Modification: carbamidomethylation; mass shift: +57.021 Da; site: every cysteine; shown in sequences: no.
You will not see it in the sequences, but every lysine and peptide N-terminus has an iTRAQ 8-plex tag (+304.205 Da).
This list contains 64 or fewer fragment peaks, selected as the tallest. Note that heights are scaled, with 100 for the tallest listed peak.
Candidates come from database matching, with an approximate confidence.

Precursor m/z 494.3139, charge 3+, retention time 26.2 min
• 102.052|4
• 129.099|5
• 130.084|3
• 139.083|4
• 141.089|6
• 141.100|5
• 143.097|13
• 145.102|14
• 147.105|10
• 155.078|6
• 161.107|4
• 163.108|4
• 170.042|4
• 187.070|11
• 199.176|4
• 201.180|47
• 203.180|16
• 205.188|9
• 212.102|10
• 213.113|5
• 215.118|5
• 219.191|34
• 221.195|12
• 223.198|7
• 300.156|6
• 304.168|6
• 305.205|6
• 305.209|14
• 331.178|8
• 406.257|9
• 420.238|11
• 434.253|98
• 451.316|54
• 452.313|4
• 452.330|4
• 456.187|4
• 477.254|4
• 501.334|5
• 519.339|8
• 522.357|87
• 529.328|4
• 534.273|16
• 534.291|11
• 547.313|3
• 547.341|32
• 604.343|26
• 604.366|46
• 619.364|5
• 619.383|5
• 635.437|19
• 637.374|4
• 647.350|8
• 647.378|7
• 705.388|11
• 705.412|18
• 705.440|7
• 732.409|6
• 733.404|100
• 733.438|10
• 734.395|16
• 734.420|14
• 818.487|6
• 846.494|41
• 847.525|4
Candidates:
1. EIGELIAK (prob. 99%)
Mods: only the fixed ones
Formula: C53[13C]14H117N15[15N]2O19
Precursor mass error: +5.2 ppm
Intensity explained: 54%
Bonds covered: 7 of 7
Neutral mass: 1479.920 Da
Residues the ladder does not order: none
Fragment ions: [(187.07, "int GE"), (300.16, "int IGE"), (406.26, "a(1)"), (434.25, "b(1)"), (451.32, "y(1)"), (519.34, "a(2)"), (522.36, "y(2)"), (529.33, "b(2)-H2O"), (547.34, "b(2)"), (604.37, "b(3)"), (635.44, "y(3)"), (705.41, "a(4)"), (733.40, "b(4)"), (846.49, "b(5)")]

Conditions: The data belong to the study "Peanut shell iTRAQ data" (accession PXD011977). Source species: Arachis hypogaea. The protein sample was treated with trypsin for digestion. Instrument of acquisition: TripleTOF 5600.